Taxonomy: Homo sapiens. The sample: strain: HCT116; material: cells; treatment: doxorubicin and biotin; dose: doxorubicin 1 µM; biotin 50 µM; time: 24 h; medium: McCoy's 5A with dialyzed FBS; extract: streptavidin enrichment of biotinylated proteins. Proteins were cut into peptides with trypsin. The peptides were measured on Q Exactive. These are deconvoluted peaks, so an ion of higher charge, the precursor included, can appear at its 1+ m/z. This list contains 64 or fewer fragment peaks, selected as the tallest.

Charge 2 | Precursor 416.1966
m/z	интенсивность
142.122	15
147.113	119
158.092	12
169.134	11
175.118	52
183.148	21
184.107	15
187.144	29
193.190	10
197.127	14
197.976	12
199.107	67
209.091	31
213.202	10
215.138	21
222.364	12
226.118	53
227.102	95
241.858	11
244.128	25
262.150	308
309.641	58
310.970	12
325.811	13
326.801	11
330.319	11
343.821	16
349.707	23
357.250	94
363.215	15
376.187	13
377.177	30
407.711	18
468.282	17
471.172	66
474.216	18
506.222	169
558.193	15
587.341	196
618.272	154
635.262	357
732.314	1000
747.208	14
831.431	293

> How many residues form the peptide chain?
A total of 7 residues.

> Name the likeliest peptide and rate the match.
  VPEEDSR (secure, 99%)

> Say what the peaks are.
732.314 → y6
635.262 → y5
262.150 → y2
506.222 → y4
227.102 → internal PE
199.107 → internal PE-CO
471.172 → internal PEED
175.118 → y1
209.091 → internal PE-H2O
377.177 → y3
197.127 → b2
158.092 → y1-NH3
169.134 → a2

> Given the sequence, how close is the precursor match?
The error is +2.0 ppm relative to the theoretical m/z of 416.1958.

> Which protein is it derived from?
Protein HEXIM1 (HEXIM1, O94992), residues 40 to 46.